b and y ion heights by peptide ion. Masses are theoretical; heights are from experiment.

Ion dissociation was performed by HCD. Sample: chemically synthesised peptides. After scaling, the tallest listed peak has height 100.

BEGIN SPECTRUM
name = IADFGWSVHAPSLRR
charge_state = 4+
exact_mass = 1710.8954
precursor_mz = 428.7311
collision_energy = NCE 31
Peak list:
175.119,12 <y_1>
185.128,9 <b_2>
279.500,2 <y_7+++>
300.155,2 <b_3>
314.698,4 <y_5++>
341.533,1 <y_9+++>
350.217,7 <y_6++>
403.560,3 <y_10+++>
418.746,21 <y_7++>
422.567,4 <y_11+++>
468.280,11 <y_8++>
471.590,6 <y_12+++>
511.796,58 <y_9++>
604.836,29 <y_10++>
628.389,12 <y_5>
633.347,100 <y_11++>
699.426,4 <y_6>
706.881,24 <y_12++>
764.394,8 <y_13++>
836.485,2 <y_7>
END SPECTRUM

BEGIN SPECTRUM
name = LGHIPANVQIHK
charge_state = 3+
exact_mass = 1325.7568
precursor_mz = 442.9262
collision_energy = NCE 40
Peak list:
147.113,29 <y_1>
171.113,7 <b_2>
259.658,2 <b_5++>
284.172,33 <y_2>
295.176,2 <b_6++>
308.172,100 <b_3>
397.256,8 <y_3>
421.256,30 <b_4>
453.761,2 <y_8++>
518.309,4 <b_5>
525.314,9 <y_4>
589.346,8 <b_6>
624.383,6 <y_5>
703.389,4 <b_7>
738.426,5 <y_6>
906.516,3 <y_8>
END SPECTRUM

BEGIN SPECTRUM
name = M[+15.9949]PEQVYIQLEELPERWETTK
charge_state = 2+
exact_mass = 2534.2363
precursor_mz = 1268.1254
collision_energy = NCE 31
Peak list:
147.113,8 <y_1>
245.095,19 <b_2>
349.208,17 <y_3>
374.138,23 <b_3>
478.251,9 <y_4>
502.197,42 <b_4>
601.265,64 <b_5>
664.330,7 <y_5>
764.328,41 <b_6>
820.431,13 <y_6>
877.412,34 <b_7>
967.997,10 <y_15++>
1005.471,11 <b_8>
1046.526,100 <y_8>
1081.560,9 <y_17++>
1146.081,16 <y_18++>
1159.611,34 <y_9>
1194.608,11 <y_19++>
1247.598,9 <b_10>
1288.653,28 <y_10>
1376.640,10 <b_11>
1417.696,34 <y_11>
1489.724,7 <b_12>
1530.780,32 <y_12>
1658.838,34 <y_13>
1771.922,26 <y_14>
1934.986,22 <y_15>
END SPECTRUM

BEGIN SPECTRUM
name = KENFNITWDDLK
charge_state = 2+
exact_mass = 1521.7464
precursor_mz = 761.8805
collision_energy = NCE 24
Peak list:
147.113,30 <y_1>
258.145,7 <b_2>
260.197,100 <y_2>
372.188,6 <b_3>
375.224,25 <y_3>
490.251,16 <y_4>
519.256,8 <b_4>
574.772,1 <b_9++>
632.286,6 <b_10++>
633.299,6 <b_5>
633.312,6 <y_10++>
676.330,21 <y_5>
688.828,1 <b_11++>
697.833,3 <y_11++>
746.383,35 <b_6>
777.378,54 <y_6>
847.431,13 <b_7>
890.462,17 <y_7>
1004.505,23 <y_8>
1033.510,6 <b_8>
1148.537,21 <b_9>
1151.573,12 <y_9>
1263.564,71 <b_10>
1265.616,33 <y_10>
1376.648,22 <b_11>
1394.659,32 <y_11>
END SPECTRUM

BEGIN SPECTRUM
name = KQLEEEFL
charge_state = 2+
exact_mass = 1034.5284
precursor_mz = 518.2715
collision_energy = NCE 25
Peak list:
132.102,68 <y_1>
257.161,2 <b_2>
279.170,53 <y_2>
314.669,1 <b_5++>
370.245,9 <b_3>
379.190,8 <b_6++>
408.213,2 <y_3>
452.724,6 <b_7++>
499.287,9 <b_4>
537.255,2 <y_4>
628.330,14 <b_5>
666.298,2 <y_5>
757.373,100 <b_6>
779.382,1 <y_6>
904.441,81 <b_7>
END SPECTRUM

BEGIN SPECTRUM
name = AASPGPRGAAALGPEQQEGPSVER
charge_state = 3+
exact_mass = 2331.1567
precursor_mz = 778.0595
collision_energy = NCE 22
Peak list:
143.081,3 <b_2>
175.119,7 <y_1>
230.114,10 <b_3>
294.161,3 <y_5++>
304.162,26 <y_2>
403.230,9 <y_3>
451.222,5 <y_8++>
454.241,6 <b_11++>
510.783,15 <b_12++>
515.252,12 <y_9++>
539.294,29 <b_13++>
587.315,32 <y_5>
587.820,5 <b_14++>
628.299,100 <y_11++>
644.336,80 <y_6>
652.341,15 <b_15++>
656.810,76 <y_12++>
713.352,20 <y_13++>
716.371,35 <b_16++>
748.871,3 <y_14++>
765.400,7 <b_9>
773.379,62 <y_7>
780.400,42 <b_17++>
836.437,14 <b_10>
844.921,55 <b_18++>
873.432,24 <b_19++>
901.437,38 <y_8>
907.474,30 <b_11>
965.474,5 <b_21++>
1015.008,6 <b_22++>
1020.559,58 <b_12>
1029.496,17 <y_9>
1052.032,12 <y_21++>
1077.580,66 <b_13>
1158.539,5 <y_10>
1255.591,20 <y_11>
1303.675,10 <b_15>
1312.613,17 <y_12>
END SPECTRUM

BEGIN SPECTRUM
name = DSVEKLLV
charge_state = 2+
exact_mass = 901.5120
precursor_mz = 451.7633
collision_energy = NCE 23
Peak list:
118.086,71 <y_1>
203.066,48 <b_2>
231.170,18 <y_2>
302.135,7 <b_3>
336.682,3 <b_6++>
344.254,2 <y_3>
350.734,40 <y_6++>
393.224,7 <b_7++>
394.250,6 <y_7++>
431.177,9 <b_4>
472.349,20 <y_4>
559.272,12 <b_5>
601.392,100 <y_5>
672.356,70 <b_6>
700.460,68 <y_6>
785.440,82 <b_7>
787.492,2 <y_7>
END SPECTRUM

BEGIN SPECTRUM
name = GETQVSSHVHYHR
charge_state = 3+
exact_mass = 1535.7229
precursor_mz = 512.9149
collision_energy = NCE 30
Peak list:
175.119,14 <y_1>
187.071,33 <b_2>
288.119,7 <b_3>
424.717,10 <y_6++>
468.233,7 <y_7++>
475.241,8 <y_3>
511.749,72 <y_8++>
561.284,100 <y_9++>
612.300,29 <y_4>
625.313,22 <y_10++>
675.837,64 <y_11++>
711.369,8 <y_5>
1022.492,5 <y_8>
END SPECTRUM

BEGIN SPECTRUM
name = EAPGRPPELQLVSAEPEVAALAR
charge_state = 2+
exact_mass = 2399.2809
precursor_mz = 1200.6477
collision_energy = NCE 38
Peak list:
175.119,63 <y_1>
201.087,6 <b_2>
246.156,11 <y_2>
298.140,5 <b_3>
359.240,9 <y_3>
430.277,11 <y_4>
501.314,10 <y_5>
511.262,64 <b_5>
594.822,10 <b_11++>
600.383,39 <y_6>
608.315,4 <b_6>
644.356,8 <b_12++>
687.872,5 <b_13++>
705.368,4 <b_7>
723.391,3 <b_14++>
826.478,100 <y_8>
834.410,16 <b_8>
945.520,32 <y_18++>
947.495,4 <b_9>
955.521,8 <y_9>
1026.558,14 <y_10>
1052.081,3 <y_20++>
1075.553,8 <b_10>
1100.608,11 <y_21++>
1113.590,28 <y_11>
1113.592,28 <b_22++>
1136.126,33 <y_22++>
1188.637,6 <b_11>
1212.658,22 <y_12>
1287.706,12 <b_12>
1325.742,16 <y_13>
1374.738,6 <b_13>
1445.775,10 <b_14>
1453.801,9 <y_14>
1566.885,16 <y_15>
1574.817,33 <b_15>
1792.980,5 <y_17>
1800.913,5 <b_17>
1890.033,28 <y_18>
END SPECTRUM

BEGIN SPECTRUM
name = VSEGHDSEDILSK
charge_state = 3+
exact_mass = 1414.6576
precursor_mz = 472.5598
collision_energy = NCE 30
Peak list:
147.113,14 <y_1>
187.108,9 <b_2>
234.145,24 <y_2>
347.229,8 <y_3>
352.695,3 <y_6++>
396.211,2 <y_7++>
460.313,8 <y_4>
522.254,13 <y_9++>
550.765,25 <y_10++>
575.340,2 <y_5>
615.286,15 <y_11++>
658.802,100 <y_12++>
704.383,3 <y_6>
791.415,5 <y_7>
906.441,11 <y_8>
956.359,2 <b_9>
1100.522,2 <y_10>
END SPECTRUM

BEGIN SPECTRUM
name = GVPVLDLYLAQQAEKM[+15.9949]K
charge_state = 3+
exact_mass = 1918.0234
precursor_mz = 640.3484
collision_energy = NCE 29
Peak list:
147.113,3 <y_1>
157.097,12 <b_2>
254.150,1 <b_3>
294.148,4 <y_2>
422.243,5 <y_3>
439.724,1 <y_7++>
475.242,3 <y_8++>
531.784,3 <y_9++>
551.286,3 <y_4>
613.316,7 <y_10++>
622.323,7 <y_5>
669.858,9 <y_11++>
727.371,21 <y_12++>
750.381,5 <y_6>
783.913,100 <y_13++>
833.448,23 <y_14++>
878.440,5 <y_7>
881.974,63 <y_15++>
949.477,9 <y_8>
1062.561,7 <y_9>
1225.625,3 <y_10>
1338.709,2 <y_11>
1453.736,1 <y_12>
END SPECTRUM